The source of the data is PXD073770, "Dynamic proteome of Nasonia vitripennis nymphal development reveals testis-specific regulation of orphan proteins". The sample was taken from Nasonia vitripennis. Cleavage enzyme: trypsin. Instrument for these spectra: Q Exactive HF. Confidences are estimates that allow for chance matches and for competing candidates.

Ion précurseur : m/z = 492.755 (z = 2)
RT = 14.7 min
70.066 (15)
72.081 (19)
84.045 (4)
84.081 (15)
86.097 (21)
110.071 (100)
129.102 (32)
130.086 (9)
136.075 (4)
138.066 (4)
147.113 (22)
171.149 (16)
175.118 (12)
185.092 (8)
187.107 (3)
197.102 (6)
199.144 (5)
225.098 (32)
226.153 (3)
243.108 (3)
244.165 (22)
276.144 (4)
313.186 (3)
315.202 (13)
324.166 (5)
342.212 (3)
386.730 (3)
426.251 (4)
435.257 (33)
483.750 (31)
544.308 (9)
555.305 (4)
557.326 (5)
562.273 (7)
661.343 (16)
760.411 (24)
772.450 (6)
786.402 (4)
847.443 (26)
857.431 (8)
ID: HSVVLC[+57.0215]NR
Conf.: near certain
Monoisotopic mass: 983.4971 Da; Explained intensity: 58%; Bond coverage: 5 of 7; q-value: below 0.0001; Organism: Nasonia vitripennis; Stretches of unproven order: L5-N7
Labelled peaks: {"immonium V": 72.08, "immonium L/I": 86.10, "immonium H": 110.07, "int. VV-CO": 171.15, "y1": 175.12, "int. SV": 187.11, "a2": 197.10, "int. VV": 199.14, "b2": 225.10, "b3": 324.17, "precursor-H2O^2": 483.75, "y4": 562.27, "y5": 661.34, "y6": 760.41, "y7": 847.44}